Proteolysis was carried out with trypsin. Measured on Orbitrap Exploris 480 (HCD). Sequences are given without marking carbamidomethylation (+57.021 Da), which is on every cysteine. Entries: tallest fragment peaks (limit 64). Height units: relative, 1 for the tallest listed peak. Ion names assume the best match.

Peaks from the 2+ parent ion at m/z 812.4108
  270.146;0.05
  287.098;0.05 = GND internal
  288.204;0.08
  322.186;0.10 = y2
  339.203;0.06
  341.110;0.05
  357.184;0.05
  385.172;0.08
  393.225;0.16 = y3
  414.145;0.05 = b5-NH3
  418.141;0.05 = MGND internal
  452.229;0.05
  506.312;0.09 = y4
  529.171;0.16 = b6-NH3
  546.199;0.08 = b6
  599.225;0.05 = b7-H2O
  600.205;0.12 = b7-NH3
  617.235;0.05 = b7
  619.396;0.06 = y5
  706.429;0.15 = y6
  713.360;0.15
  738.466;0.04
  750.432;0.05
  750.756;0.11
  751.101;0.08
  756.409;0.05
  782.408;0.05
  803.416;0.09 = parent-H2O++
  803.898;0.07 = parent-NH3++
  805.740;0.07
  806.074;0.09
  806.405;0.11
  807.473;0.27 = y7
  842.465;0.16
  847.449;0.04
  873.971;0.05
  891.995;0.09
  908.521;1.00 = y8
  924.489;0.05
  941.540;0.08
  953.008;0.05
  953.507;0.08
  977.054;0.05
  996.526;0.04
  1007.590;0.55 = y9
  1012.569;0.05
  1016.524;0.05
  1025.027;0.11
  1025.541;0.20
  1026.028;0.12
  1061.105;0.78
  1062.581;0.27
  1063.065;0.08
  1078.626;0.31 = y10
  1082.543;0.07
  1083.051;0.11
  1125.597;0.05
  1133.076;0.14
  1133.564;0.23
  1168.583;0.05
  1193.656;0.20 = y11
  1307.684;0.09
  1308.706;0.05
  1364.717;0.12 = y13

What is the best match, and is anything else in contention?
1) AGMGNDAVTTSLLAFR - 0.99

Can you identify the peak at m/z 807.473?
Peak m/z 807.473 -> y7: the last 7 residues (TSLLAFR), charge 1+.

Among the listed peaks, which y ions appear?
y2, y3, y4, y5, y6, y7, y8, y9, y10, y11 and y13.

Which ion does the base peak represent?
You are looking at y8 at m/z 908.521, which corresponds to the last 8 residues (TTSLLAFR), charge 1+.